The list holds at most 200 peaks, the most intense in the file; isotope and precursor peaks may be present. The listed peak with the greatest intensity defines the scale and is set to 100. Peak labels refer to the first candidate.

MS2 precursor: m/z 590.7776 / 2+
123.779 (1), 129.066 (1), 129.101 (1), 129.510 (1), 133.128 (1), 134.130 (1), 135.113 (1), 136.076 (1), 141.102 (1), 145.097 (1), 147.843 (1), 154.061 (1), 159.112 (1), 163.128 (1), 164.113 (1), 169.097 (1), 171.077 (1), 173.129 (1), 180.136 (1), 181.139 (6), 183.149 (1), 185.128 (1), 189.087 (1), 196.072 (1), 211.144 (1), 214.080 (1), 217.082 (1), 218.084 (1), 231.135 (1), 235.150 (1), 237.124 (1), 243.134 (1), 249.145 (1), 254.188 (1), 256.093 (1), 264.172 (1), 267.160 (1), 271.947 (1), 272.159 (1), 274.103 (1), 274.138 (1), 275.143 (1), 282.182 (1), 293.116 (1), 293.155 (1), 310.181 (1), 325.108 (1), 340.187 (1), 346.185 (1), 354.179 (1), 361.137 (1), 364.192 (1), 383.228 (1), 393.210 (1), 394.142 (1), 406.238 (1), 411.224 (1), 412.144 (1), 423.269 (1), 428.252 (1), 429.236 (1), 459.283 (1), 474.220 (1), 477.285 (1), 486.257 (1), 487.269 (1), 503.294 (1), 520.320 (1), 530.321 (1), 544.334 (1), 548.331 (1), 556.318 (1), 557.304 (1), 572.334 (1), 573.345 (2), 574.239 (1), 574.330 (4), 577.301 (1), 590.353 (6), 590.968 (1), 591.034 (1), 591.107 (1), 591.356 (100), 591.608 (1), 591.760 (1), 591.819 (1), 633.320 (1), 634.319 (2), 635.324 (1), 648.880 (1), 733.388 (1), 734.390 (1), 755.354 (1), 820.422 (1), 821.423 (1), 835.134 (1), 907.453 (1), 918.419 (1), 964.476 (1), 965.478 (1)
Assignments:
185.13: y1
272.16: y2
577.30: y5
634.32: y6
733.39: y7
820.42: y8
907.45: y9
964.48: y10
217.08: b2
274.10: b3
361.14: b4
256.09: b3-H2O
189.09: a2
218.08: b2 M+1
635.32: y6 M+1
734.39: y7 M+1
821.42: y8 M+1
965.48: y10 M+1
Proposed peptides:
1. TDGSSVGGTFSR(+10.01) 99%
Mods: a heavy SILAC label on R12
Elemental formula: C41[13C]6H75N11[15N]4O20
Theoretical neutral mass: 1179.5395 Da
Error: +0.9 ppm
Intensity explained: 4%
Cleavages seen: 8 of 11
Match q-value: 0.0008
Taxon: Homo sapiens
Observed mass: 1179.541 Da
Order taken from the database: T1-D2, G8-F10

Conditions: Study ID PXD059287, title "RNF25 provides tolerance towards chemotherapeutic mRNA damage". The sample originates from Homo sapiens. SILAC HAP1 lysates (RIPA, 500 mM NaCl, sonication) pooled 1:1:1, acetone precipitated, trypsin digested; diGly antibody or TiO2 enrichment, SCX fractionation, StageTips; nanoLC C18 55 cm, DDA top15 HCD on Orbitrap. Experimental condition: strain: HAP1; material: cells; dose: 5 µM; time: 4 hours; extract: diGly (ubiquitin remnant) peptide enrichment. Enzymatic digestion was performed using trypsin. Instrument and fragmentation method: Q Exactive Plus, HCD.